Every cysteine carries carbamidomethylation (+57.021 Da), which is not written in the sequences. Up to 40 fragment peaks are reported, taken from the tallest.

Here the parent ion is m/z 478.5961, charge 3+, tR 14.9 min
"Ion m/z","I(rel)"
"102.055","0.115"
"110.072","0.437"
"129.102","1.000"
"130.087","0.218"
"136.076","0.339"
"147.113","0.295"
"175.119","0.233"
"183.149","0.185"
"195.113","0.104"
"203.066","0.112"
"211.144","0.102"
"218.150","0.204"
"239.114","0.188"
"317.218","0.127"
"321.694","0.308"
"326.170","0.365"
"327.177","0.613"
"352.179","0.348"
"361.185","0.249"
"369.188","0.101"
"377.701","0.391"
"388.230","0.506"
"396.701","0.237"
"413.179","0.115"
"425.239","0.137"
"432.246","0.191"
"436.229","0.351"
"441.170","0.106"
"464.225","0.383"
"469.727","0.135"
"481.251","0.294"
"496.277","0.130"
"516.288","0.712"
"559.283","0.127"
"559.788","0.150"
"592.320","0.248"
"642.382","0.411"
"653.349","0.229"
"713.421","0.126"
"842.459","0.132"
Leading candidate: RGSYKEAPIDVAK
Posterior probability: 0.99
Alternative assignments: none close
PTMs: none | Elemental formula: C63H104N18O20 | Calculated monoisotopic mass: 1432.7674 Da | Error: -0.7 ppm | Bonds covered: 8 of 12 | From protein: Multimodular transpeptidase-transglycosylase PBP 1A (pbp1A, A0A0H3C701) | Protein positions: 227-239 | Species: Caulobacter vibrioides
Annotation: 102.055: imm E, 129.102: y1-H2O, 130.087: y1-NH3, 136.076: imm Y, 147.113: y1, 218.150: y2, 317.218: y3, 321.694: y6^2+, 326.170: int(PID), 352.179: b6-H2O^2+, 361.185: b6^2+, 396.701: b7^2+, 425.239: int(PIDV), 432.246: y4, 436.229: b8-H2O^2+, 464.225: b4, 496.277: int(PIDVA), 559.283: b10^2+, 559.788: b10^2+ 13C, 592.320: b5, 642.382: y6, 713.421: y7, 842.459: y8

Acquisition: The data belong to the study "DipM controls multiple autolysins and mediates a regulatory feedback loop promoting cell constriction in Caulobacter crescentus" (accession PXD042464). Derived from Caulobacter vibrioides. Experimental condition: strain: NA1000 derivative; material: cells; extract: anti-FLAG co-immunoprecipitation after formaldehyde crosslinking. Protease used: trypsin. Instrument used: Q Exactive Plus. Fragmentation used: HCD.